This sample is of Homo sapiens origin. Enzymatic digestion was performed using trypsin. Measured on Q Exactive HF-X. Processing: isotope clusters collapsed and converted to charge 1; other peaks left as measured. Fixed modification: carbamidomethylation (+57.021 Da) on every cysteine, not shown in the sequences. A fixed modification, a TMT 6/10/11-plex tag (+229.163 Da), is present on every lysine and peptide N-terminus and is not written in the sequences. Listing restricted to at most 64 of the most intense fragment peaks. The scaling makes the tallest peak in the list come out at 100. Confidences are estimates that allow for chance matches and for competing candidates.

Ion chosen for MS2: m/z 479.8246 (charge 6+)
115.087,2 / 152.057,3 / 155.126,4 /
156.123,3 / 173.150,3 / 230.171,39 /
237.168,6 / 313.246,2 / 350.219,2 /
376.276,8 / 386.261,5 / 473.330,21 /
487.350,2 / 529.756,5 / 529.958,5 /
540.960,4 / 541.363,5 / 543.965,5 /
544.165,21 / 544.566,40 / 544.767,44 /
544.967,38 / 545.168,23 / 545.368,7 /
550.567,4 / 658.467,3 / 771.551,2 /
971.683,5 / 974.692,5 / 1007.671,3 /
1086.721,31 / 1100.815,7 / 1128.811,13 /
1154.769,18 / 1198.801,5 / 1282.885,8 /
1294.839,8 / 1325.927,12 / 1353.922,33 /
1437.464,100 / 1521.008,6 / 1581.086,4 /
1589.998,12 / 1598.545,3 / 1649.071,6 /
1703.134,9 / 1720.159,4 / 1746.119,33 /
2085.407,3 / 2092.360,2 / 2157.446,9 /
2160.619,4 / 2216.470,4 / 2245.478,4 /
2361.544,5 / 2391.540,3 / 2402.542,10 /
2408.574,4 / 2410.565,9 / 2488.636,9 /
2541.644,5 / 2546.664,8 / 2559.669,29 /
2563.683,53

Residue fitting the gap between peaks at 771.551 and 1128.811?
The spacing of 357.260 matches lysine (K) with a TMT 6/10/11-plex tag, whose residue mass is 357.258.

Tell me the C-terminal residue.
That is lysine (K).

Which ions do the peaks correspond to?
230.171 → whole tag
237.168 → y2++
376.276 → y1+
473.330 → y2+
658.467 → b2+
771.551 → b3+
1100.815 → a4+
1128.811 → b4+
1154.769 → y6+
1282.885 → b6+
1325.927 → a7+
1353.922 → b7+
1437.464 → parent++
1521.008 → y9+
1649.071 → y11+
1703.134 → b10-NH3+
1720.159 → b10+
1746.119 → y12+
2157.446 → b12-NH3+
2216.470 → y14+

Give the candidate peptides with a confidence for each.
1) AKLKPGAPLRPKLNPK | 99%

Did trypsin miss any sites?
2, after K2 and K12.

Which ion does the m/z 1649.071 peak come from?
The peak at m/z 1649.071 belongs to y11+, i.e. the last 11 residues (GAPLRPKLNPK), charge 1+.

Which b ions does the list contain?
b2, b3, b4, b6, b7 and b10.

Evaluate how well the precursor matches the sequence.
The error is -1.4 ppm, given a calculated m/z of 479.8253.